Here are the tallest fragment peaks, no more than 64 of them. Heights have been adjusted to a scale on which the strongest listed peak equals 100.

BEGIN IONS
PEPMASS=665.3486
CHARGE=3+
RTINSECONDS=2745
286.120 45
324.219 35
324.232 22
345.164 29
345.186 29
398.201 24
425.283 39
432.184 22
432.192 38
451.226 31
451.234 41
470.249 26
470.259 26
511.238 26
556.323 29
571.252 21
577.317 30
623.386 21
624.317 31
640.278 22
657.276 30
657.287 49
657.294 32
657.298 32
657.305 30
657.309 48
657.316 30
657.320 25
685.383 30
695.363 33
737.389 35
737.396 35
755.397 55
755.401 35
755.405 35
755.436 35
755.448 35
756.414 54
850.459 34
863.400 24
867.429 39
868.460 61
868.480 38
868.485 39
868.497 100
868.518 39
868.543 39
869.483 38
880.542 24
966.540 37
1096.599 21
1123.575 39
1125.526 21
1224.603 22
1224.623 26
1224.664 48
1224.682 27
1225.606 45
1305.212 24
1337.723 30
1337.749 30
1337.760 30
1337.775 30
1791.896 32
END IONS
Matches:
1. TPLLMQALPMGALPQGPMQ: strong
Calculated monoisotopic mass: 1993.0199 Da
Intensity explained: 27%
Bond coverage: 8 of 18
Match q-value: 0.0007
Species: Homo sapiens
Measured neutral mass: 1993.024 Da
Residues whose order the peaks leave open: T1-L4, Q6-A7, P9-M10, G11-A12, P14-Q15, G16-Q19
Annotation: b_8 = 868.497, b_12 = 1224.664, PMG internal = 286.120, b_4 = 425.283, y_4 = 432.192, b_7 = 755.405, b_7-18 = 737.396, b_8-18 = 850.459, y_6 = 657.305, b_13 = 1337.723, b_5 = 556.323, PMGAL internal = 470.249, PQGPM internal = 511.238, PLL internal = 324.232, y_6-17 = 640.278, b_10 = 1096.599

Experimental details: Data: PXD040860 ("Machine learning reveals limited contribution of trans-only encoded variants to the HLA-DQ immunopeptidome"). Biological source: Homo sapiens. Take into account that no protease digestion was applied to these peptides. MS instrument: TripleTOF 5600.